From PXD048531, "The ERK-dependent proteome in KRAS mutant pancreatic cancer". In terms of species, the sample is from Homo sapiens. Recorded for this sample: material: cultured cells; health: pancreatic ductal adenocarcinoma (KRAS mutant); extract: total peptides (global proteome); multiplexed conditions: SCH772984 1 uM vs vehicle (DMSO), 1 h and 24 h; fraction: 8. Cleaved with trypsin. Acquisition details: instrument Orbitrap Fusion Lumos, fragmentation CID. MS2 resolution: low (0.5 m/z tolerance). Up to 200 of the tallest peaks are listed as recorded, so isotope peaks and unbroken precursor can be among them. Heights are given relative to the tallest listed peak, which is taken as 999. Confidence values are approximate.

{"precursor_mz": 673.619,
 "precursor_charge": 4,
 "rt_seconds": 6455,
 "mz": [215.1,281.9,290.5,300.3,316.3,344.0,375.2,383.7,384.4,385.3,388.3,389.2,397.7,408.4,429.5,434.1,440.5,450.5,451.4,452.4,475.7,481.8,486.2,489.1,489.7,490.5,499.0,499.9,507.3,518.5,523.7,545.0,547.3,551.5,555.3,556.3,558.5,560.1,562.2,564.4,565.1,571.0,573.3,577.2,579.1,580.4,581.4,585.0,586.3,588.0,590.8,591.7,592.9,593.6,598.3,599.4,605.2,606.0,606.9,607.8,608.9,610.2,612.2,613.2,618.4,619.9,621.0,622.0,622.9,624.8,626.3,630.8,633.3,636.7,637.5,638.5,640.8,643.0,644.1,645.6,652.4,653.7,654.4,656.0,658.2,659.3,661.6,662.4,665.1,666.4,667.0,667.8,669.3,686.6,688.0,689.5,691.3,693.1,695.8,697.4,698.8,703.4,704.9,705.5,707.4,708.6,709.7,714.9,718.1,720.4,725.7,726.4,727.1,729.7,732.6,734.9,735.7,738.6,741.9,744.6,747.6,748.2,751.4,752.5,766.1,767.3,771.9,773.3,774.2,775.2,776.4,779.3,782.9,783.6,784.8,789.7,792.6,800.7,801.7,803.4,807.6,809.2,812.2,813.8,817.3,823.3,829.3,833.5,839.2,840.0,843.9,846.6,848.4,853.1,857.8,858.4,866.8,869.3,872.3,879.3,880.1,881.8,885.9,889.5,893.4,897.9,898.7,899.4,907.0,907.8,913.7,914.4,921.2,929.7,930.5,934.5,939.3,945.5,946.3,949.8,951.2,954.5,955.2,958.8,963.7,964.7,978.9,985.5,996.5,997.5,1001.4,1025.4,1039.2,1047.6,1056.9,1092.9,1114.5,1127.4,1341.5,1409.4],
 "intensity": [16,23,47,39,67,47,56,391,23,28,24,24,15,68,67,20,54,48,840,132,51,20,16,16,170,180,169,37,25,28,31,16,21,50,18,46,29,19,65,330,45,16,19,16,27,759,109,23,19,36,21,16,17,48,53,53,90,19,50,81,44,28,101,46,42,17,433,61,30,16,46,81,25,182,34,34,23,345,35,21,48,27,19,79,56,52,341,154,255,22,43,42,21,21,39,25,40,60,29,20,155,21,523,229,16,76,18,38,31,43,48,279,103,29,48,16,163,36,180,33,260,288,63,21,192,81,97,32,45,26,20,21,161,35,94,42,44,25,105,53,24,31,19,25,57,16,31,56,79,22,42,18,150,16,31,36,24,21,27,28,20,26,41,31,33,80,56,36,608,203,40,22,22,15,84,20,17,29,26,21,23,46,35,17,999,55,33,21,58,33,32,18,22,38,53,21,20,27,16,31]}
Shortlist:
1. (+304.21)-AVIGSTYMLTQDEVLWEK(+304.21), 0.99
Mods: a TMTpro tag on the N-terminus and a TMTpro tag on K18
Calculated mass: 2690.4486 Da
Matched intensity: 39%
Bond coverage: 11 of 17
Taxon: Homo sapiens
Observed mass: 2690.447 Da
Residues the ladder does not order: A1-G4, T10-Q11, D12-V14
Assignments: [(383.7, "y3^2+"), (451.4, "y1"), (452.4, "y1 iso1"), (499.0, "b7^2+"), (564.4, "b8^2+"), (580.4, "y2"), (581.4, "y2 iso1"), (612.2, "b9-H2O^2+ or y7^2+"), (621.0, "b9^2+"), (645.6, "b4"), (726.4, "y9^2+ or b11-H2O^2+"), (732.6, "b5"), (735.7, "b11^2+"), (782.9, "y10^2+"), (833.5, "b6"), (848.4, "y11^2+ or b13-H2O^2+"), (897.9, "b14-H2O^2+"), (907.0, "b14^2+"), (930.5, "y12^2+"), (963.7, "b15^2+"), (996.5, "b7"), (997.5, "b7 iso1")]